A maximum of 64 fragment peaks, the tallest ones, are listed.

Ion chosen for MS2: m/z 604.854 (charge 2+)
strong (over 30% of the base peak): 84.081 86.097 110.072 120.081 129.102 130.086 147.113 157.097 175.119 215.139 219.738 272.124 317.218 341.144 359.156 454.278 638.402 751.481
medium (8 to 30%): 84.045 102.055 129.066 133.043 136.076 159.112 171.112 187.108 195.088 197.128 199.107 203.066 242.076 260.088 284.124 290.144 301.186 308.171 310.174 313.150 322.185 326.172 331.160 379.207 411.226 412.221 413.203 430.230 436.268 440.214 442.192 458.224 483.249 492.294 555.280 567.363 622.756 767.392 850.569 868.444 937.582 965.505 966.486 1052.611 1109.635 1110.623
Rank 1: VGDSVIAIHGIK
Est. probability: 99%
Share of listed intensity explained: 63%
Bond coverage: 10 of 11
Protein match: Pyruvate kinase (PF3D7_0626800, C6KTA4)
Ion assignments: imm K-NH3 84.081; imm L/I 86.097; imm H 110.072; a2 129.102; y1-NH3 130.086; y1 147.113; b2 157.097; int SV-CO 159.112; int GI 171.112; int SV 187.108; int HG 195.088; int DS 203.066; int GDS-H2O 242.076; int GDS 260.088; b3 272.124; int IHG 308.171; y3 317.218; int AIH 322.185; a4 331.160; b4-H2O 341.144; b4 359.156; int AIHG 379.207; a5 430.230; y4-H2O 436.268; b5-H2O 440.214; y4 454.278; b5 458.224; y5 567.363; y6 638.402; y7 751.481; y9 937.582; y10 1052.611; y11 1109.635

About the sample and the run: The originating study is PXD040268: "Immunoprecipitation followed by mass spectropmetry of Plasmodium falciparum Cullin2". Sample species: Plasmodium falciparum 3D7. Recorded for this sample: material: asexual blood-stage parasites (saponin-isolated); genotype: PfCullin-2-cDDHA knock-in (HA-tagged); treatment: bait PfCullin-2-HA; extract: anti-HA immunoprecipitate. Digestion enzyme: trypsin. Recorded with HCD fragmentation (instrument: Q Exactive HF).